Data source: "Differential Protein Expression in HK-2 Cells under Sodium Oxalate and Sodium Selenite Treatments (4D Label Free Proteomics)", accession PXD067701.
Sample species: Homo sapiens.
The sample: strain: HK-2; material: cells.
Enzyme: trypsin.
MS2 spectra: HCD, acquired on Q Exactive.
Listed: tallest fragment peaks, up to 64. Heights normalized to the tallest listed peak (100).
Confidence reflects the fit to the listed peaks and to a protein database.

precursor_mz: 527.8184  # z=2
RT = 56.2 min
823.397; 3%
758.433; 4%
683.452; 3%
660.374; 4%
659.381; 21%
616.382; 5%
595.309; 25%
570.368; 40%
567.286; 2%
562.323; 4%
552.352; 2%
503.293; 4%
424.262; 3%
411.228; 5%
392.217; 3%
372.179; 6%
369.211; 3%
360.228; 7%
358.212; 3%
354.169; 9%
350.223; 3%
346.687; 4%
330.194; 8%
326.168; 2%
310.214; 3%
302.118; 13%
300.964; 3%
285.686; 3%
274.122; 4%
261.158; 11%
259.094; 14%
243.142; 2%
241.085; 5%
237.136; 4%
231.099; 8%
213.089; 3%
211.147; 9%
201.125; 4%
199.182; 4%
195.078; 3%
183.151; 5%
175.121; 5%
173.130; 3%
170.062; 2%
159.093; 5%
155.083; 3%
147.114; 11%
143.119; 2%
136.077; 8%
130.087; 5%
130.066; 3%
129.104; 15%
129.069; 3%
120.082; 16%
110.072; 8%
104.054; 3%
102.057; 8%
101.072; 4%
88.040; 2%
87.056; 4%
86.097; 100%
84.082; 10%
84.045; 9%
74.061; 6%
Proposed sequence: EELIPLVNK
Estimated probability: 99%
Alternatives: none in contention
Elemental formula: C48H83N11O15
Calculated mass: 1053.6070 Da
Precursor error: +14.4 ppm
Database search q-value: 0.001
Source protein: Dynamin-2 (DNM2, P50570)
Location: 7-15
Protein's organism: Homo sapiens
Precursor neutral mass: 1053.622 Da
Order not shown by the fragments: P5-L6
Matched peaks: 84.045 -> imm(E-H2O) | 84.082 -> imm(K-NH3) | 86.097 -> imm(L/I) | 87.056 -> imm(N) | 102.057 -> a1 | 129.104 -> y1-H2O | 130.087 -> y1-NH3 | 147.114 -> y1 | 183.151 -> int(IP-CO) | 211.147 -> int(IP) | 231.099 -> a2 | 241.085 -> b2-H2O | 259.094 -> b2 | 261.158 -> y2 | 285.686 -> y5(2+) | 310.214 -> int(PLV) | 354.169 -> b3-H2O | 360.228 -> y3 | 372.179 -> b3 | 424.262 -> int(PLVN) | 570.368 -> y5 | 683.452 -> y6